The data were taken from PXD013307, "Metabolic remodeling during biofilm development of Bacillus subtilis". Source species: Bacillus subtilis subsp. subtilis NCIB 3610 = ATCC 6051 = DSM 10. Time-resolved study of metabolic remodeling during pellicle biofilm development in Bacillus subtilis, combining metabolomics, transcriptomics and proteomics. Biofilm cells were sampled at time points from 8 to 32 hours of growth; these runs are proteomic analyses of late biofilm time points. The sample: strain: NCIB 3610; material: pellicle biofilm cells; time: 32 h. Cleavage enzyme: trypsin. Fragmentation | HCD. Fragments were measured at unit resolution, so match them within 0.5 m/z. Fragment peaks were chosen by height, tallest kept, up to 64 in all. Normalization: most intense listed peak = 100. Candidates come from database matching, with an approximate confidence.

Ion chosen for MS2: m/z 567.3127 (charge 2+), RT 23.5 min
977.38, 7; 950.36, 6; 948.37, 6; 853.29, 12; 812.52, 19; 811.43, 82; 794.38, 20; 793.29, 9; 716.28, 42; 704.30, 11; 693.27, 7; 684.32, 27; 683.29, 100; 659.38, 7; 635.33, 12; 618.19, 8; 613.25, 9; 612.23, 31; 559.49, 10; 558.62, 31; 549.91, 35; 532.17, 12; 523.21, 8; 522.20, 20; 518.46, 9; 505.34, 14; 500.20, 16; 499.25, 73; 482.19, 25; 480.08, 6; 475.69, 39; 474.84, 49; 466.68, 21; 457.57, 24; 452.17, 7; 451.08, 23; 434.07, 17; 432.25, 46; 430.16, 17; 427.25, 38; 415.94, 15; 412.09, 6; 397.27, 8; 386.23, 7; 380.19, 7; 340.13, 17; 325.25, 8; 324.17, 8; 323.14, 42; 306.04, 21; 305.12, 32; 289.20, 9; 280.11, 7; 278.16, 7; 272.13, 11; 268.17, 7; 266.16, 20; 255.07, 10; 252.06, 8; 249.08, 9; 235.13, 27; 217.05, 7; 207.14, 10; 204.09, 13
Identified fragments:
289.20 → y2 +NR
499.25 → y4 +PI
612.23 → y5 +L
683.29 → y6 +A
811.43 → y7 +Q
948.37 → y8 +H
474.84 → y8 2+
323.14 → b3 +ANH
451.08 → b4 +Q
522.20 → b5 +A
635.33 → b6 +L
272.13 → y2-NH3
482.19 → y4-NH3
794.38 → y7-NH3
305.12 → b3-H2O
434.07 → b4-NH3
618.19 → b6-NH3
704.30 → a7
558.62 → parent-H2O 2+
452.17 → b4 M+1
500.20 → y4 M+1
523.21 → b5 M+1
613.25 → y5 M+1
684.32 → y6 M+1
812.52 → y7 M+1
Sequences that fit:
* ANHQALPINR (99%)
PTMs: none; Elemental formula: C48H80N18O14; Error: +0.6 ppm; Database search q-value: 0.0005; Protein match: Vegetative catalase (katA, P26901); Residues: 347-356; Organism: Bacillus subtilis; Observed mass: 1132.611 Da; Specificity: one end was not made by the enzyme